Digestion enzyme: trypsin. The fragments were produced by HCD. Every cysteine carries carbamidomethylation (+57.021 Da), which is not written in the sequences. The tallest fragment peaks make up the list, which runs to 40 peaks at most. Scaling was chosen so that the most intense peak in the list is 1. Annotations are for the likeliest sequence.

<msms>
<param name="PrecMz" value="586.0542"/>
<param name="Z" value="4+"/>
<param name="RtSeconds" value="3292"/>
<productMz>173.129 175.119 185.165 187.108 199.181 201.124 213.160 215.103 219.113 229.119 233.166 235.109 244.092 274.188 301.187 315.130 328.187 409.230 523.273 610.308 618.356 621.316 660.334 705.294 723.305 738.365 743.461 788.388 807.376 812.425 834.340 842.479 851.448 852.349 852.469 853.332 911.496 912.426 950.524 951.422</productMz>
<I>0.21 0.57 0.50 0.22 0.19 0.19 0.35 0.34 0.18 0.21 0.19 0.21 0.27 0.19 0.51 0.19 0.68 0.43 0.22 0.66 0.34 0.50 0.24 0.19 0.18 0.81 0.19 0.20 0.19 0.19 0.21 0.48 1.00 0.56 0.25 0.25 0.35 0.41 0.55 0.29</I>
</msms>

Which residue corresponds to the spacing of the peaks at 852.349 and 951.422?
That is a gap of 99.073, so it matches valine (V) (residue mass 99.068).

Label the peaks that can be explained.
{"175.12": "y1", "185.17": "VL-CO internal", "187.11": "DV-CO internal", "201.12": "EV-CO internal", "213.16": "VL internal", "215.10": "DV internal", "229.12": "EV internal", "328.19": "VLD internal", "409.23": "y3", "523.27": "y4", "610.31": "y5", "705.29": "b7-H2O", "723.31": "b7", "738.37": "y6", "834.34": "b8-H2O", "851.45": "y7", "852.35": "b8", "950.52": "y8", "951.42": "b9"}

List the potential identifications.
ELHNGGDEVLDVLVIQSNPHR (high, 99%)

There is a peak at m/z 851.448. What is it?
m/z 851.448 = y7; the last 7 residues (IQSNPHR), charge 1+.